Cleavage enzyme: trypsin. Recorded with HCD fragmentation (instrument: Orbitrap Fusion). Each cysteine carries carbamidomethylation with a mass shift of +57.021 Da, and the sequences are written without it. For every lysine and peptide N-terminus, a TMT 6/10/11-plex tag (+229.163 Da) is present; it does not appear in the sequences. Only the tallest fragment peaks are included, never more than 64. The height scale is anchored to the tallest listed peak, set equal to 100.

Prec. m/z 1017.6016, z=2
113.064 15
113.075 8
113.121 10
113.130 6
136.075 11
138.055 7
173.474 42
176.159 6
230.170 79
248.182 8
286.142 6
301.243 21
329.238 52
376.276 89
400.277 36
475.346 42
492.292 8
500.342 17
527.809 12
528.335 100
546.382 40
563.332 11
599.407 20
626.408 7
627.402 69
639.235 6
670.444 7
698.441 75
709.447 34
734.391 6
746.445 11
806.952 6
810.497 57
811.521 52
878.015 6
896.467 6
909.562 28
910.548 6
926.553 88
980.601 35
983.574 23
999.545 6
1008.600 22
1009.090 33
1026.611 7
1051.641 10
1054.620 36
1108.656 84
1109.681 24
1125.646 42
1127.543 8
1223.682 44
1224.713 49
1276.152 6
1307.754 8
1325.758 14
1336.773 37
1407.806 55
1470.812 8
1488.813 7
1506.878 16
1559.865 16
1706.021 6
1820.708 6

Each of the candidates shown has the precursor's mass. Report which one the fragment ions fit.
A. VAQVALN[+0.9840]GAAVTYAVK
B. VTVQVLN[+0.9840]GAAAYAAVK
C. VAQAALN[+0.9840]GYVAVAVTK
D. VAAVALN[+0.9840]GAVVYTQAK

Choose A, VAQVALN[+0.9840]GAAVTYAVK.

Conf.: very high
Fragment assignments:
- y1, 376.28
- y2, 475.35
- y3, 546.38
- y4, 709.45
- y5, 810.50
- y6, 909.56
- y7, 980.60
- y8, 1051.64
- y9, 1108.66
- y10, 1223.68
- y11, 1336.77
- y12, 1407.81
- y13, 1506.88
- b1, 329.24
- b2, 400.28
- b3, 528.34
- b4, 627.40
- b5, 698.44
- b6, 811.52
- b7, 926.55
- b8, 983.57
- b9, 1054.62
- b10, 1125.65
- b11, 1224.71
- b12, 1325.76
- b13, 1488.81
- b14, 1559.87
- b12-H2O, 1307.75
- b13-H2O, 1470.81
- a1, 301.24
- a3, 500.34
- a4, 599.41
- a5, 670.44
- a9, 1026.61
- p-H2O^2, 1008.60
- p-NH3^2, 1009.09
- int. LN[+0.9840]G, 286.14
- Y immonium, 136.08
- intact tag, 230.17